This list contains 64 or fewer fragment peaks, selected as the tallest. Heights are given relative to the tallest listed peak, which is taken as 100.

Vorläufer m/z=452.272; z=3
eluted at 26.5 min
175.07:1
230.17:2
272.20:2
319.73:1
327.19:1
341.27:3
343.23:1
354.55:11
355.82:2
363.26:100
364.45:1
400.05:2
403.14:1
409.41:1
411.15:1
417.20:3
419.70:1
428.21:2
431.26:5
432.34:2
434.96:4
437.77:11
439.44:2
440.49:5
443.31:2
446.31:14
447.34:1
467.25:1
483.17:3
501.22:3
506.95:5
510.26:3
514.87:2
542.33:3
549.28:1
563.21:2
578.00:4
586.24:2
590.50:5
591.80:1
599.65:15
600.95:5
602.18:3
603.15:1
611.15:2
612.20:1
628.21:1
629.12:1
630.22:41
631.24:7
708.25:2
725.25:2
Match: [TMT6plex]-LGTEPTVRPR (99%)
Modifications: a TMT 6/10/11-plex tag on the N-terminus
Calculated mass: 1353.7931 Da
Backbone bonds with an ion: 5 of 9
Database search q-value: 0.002
Source protein: Tau-tubulin kinase 1 (Ttbk1, Q6PCN3)
Species: Mus musculus
Measured neutral mass: 1353.794 Da
Fragment matches:
  272.20 y2
  354.55 y6-H2O^2 or y6-NH3^2
  363.26 y6^2
  400.05 b2
  446.31 precursor-H2O^3
  483.17 b3-H2O
  501.22 b3
  506.95 y9^2
  510.26 y4-NH3
  542.33 b8^2
  630.22 b4
  631.24 b4 13C

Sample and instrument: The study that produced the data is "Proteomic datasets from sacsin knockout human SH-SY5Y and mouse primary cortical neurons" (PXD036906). Material from Mus musculus was analysed. The peptides result from digestion with trypsin. Fragmentation was done with CID. Expect fragment mass errors of up to 0.5 m/z.